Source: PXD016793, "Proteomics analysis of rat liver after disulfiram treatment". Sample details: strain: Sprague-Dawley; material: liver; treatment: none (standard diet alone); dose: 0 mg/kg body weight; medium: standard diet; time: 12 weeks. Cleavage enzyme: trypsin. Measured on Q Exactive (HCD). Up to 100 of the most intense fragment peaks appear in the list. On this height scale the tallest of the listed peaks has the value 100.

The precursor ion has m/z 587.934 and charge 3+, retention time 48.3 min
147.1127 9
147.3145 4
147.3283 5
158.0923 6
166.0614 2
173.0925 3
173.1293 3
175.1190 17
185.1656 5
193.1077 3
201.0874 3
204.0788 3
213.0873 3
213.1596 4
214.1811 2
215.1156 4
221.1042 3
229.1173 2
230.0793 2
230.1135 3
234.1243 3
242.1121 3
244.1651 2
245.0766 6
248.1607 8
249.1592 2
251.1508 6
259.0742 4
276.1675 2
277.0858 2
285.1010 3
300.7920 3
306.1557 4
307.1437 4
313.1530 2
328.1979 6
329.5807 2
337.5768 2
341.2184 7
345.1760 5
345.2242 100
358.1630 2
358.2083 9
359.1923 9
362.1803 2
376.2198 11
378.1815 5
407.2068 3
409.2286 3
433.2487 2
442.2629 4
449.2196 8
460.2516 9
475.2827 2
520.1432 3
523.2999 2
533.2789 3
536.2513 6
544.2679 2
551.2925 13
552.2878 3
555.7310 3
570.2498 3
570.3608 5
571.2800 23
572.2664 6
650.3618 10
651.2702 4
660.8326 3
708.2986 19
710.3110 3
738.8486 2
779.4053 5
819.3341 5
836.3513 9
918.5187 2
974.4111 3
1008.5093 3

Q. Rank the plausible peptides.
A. IHGGSVVEM(+15.99)QGDEMTR
Match confidence: confident, 99%

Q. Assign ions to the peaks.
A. y6 (708.2986), y1 (175.1190), b6 (551.2925), b7 (650.3618), y7 (836.3513), b2 (251.1508), y1-NH3 (158.0923), y4 (536.2513), b8 (779.4053), y7-NH3 (819.3341), y5 (651.2702), b6-H2O (533.2789), y3 (407.2068), y2 (276.1675), a6 (523.2999)

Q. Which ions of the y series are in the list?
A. y1, y2, y3, y4, y5, y6 and y7.

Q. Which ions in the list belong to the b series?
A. b2, b6, b7 and b8.